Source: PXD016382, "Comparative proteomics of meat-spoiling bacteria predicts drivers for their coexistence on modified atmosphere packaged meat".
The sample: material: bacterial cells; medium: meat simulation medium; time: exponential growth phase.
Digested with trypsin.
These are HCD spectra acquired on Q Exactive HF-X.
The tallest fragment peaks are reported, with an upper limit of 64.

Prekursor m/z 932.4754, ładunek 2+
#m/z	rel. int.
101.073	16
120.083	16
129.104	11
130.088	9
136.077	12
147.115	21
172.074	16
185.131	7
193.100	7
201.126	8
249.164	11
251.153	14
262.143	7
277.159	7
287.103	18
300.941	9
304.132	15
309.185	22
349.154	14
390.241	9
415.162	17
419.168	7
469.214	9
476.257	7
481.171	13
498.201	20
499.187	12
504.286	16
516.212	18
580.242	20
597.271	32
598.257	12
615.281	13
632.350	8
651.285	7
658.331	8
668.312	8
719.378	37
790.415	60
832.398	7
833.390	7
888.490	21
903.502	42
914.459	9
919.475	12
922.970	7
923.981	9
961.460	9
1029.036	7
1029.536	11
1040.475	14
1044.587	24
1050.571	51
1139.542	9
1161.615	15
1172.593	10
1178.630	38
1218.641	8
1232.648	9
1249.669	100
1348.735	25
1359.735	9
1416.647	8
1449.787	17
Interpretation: NGDQTVAQFIASQNGSVK
Certainty: very high, 99%
Molecular formula: C78H126N24O29; Precursor error: +12.9 ppm; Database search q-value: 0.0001; Protein match: Elongation factor Ts (tsf, A0A9Q3T072); Protein positions: 247-264
Peak labels: {"y1+": 147.12, "y4+": 390.24, "y5+": 504.29, "y6+": 632.35, "y7+": 719.38, "y8+": 790.42, "y9+": 903.50, "y10+": 1050.57, "y11+": 1178.63, "y12+": 1249.67, "y13+": 1348.74, "y14+": 1449.79, "b2+": 172.07, "b3+": 287.10, "b4+": 415.16, "b5+": 516.21, "b6+": 615.28, "y1-H2O+": 129.10, "y1-NH3+": 130.09, "y11-NH3+": 1161.62, "y12-NH3+": 1232.65, "b5-H2O+": 498.20, "b5-NH3+": 499.19, "b6-H2O+": 597.27, "b6-NH3+": 598.26, "b7-H2O+": 668.31, "internal-IA": 185.13, "internal-TV": 201.13, "imm(Q)": 101.07, "imm(F)": 120.08}